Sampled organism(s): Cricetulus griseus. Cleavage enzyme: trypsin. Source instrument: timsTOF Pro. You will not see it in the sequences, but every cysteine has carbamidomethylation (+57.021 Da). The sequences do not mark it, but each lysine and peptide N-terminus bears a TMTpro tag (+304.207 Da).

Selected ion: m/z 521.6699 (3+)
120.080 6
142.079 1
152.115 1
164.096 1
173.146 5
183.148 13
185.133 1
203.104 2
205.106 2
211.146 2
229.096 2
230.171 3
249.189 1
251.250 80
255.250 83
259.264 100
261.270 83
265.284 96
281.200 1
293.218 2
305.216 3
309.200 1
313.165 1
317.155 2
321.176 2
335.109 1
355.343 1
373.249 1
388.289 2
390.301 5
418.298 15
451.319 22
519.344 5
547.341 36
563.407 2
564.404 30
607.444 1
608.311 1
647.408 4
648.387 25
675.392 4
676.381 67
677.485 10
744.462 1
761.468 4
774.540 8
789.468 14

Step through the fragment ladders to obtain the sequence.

The precursor at m/z 521.6699, charge 3+, has a neutral mass of 1561.988 Da.

Take water plus a proton (19.018) as the start and read the y series from the C-terminus:
y1 451.319: +432.301 = K(+304.21)
y2 564.404: +113.085 = L/I
y3 677.485: +113.081 = L/I
y4 774.540: +97.055 = P
What is left from the last y ion to MH+: 788.46 = a gap that this step does not resolve

b-ion ladder, read starting at the N-terminus, from a single proton (1.007):
b1 418.298: +417.291 = L/I with the terminal +304.21
b2 547.341: +129.043 = E
b3 676.381: +129.040 = E
b4 789.468: +113.087 = L/I

matched_peptide = LEEIPLIK; calculated_mass = 1561.994 Da. Note that the steps do not separate L from I.

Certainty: 99%
Explained peaks:
  305.216 whole tag
  390.301 a1
  418.298 b1
  451.319 y1
  519.344 a2
  547.341 b2
  564.404 y2
  648.387 a3
  676.381 b3
  677.485 y3
  761.468 a4
  774.540 y4
  789.468 b4